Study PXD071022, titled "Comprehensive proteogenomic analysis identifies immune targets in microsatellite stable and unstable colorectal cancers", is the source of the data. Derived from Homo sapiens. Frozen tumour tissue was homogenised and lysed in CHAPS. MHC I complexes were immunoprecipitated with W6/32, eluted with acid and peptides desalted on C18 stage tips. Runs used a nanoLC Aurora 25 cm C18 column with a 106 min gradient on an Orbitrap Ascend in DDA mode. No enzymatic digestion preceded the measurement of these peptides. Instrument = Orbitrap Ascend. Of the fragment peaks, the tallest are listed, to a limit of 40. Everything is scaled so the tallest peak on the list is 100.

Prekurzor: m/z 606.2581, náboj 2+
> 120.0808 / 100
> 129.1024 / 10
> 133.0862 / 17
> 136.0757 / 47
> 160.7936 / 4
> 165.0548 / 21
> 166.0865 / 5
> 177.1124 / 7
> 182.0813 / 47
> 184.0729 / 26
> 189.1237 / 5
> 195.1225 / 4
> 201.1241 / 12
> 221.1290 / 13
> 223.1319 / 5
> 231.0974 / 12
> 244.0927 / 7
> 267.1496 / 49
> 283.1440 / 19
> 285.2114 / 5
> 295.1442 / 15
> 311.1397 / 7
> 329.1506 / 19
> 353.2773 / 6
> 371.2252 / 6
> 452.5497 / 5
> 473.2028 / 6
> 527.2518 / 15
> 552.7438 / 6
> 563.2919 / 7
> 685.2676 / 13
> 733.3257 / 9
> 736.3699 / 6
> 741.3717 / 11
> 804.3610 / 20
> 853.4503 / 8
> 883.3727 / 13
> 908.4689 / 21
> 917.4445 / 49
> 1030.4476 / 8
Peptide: YFMNEPTFY
P(correct): 99%
Formula: C59H74N10O16S | Calculated mass: 1210.5005 Da | Precursor error: +0.9 ppm | Bond coverage: 4 of 8 | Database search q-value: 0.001 | Protein: Polyadenylate-binding protein-interacting protein 1 (PAIP1, Q9H074) | Location: 397-405 | Protein's organism: Homo sapiens | Order not fixed by the main ion series: Y1-F2, M3-E5, P6-T7
Annotated peaks: 182.0813 -> y1 | 329.1506 -> y2 | 527.2518 -> y4 | 311.1397 -> b2 | 685.2676 -> b5 | 883.3727 -> b7 | 283.1440 -> a2 | 244.0927 -> int. NE | 120.0808 -> imm(F) | 136.0757 -> imm(Y)